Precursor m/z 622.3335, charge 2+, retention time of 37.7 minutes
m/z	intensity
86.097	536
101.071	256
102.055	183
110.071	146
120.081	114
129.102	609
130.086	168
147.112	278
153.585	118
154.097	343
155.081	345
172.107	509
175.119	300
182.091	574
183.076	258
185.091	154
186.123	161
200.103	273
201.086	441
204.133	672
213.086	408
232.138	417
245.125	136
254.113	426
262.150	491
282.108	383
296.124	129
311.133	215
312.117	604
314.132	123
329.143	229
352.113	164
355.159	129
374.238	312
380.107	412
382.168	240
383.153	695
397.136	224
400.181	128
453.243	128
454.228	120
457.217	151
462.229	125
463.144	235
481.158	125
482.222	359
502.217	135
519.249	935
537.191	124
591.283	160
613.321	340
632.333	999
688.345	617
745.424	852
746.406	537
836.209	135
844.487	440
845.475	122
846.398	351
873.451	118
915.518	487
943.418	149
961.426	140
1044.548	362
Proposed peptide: QAEAVLIGAESR - 99%
Elemental formula: C52H90N16O19
Theoretical neutral mass: 1242.6568 Da
Precursor mass error: -3.5 ppm
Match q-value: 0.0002
Protein: Putative quinol-cytochrome c reductase, iron sulfur subunit (NITMOv2_1279, A0A0K2GAT1)
Position in protein: 46-57
Species: Nitrospira moscoviensis
Order taken from the database: Q1-A2, A9-E10
What each peak is: {"86.097": "Imm-L/I", "101.071": "a1", "102.055": "Imm-E", "172.107": "a2", "175.119": "y1", "182.091": "b2-H2O", "183.076": "b2-NH3", "200.103": "b2", "201.086": "internal-AE", "245.125": "y2-NH3", "262.150": "y2", "311.133": "b3-H2O", "312.117": "b3-NH3", "329.143": "b3", "382.168": "b4-H2O", "383.153": "b4-NH3", "400.181": "b4", "462.229": "y4", "482.222": "b5-NH3", "502.217": "y5-NH3", "519.249": "y5", "613.321": "precursor-H2O++", "632.333": "y6", "745.424": "y7", "844.487": "y8", "915.518": "y9", "1044.548": "y10"}

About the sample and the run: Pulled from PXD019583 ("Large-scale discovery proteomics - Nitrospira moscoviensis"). The sample was taken from Nitrospira moscoviensis. Sample conditions: run type: fraction series; strain: M-1; genome: NZ_CP011801.1; material: cells; medium: NOB mineral salts medium with nitrite; setting: membrane bioreactor, steady state; extract: soluble protein fraction, high pH reversed-phase fractionated; fraction: high pH fraction 2. Protein cleavage by trypsin. The peptides were measured on Q Exactive.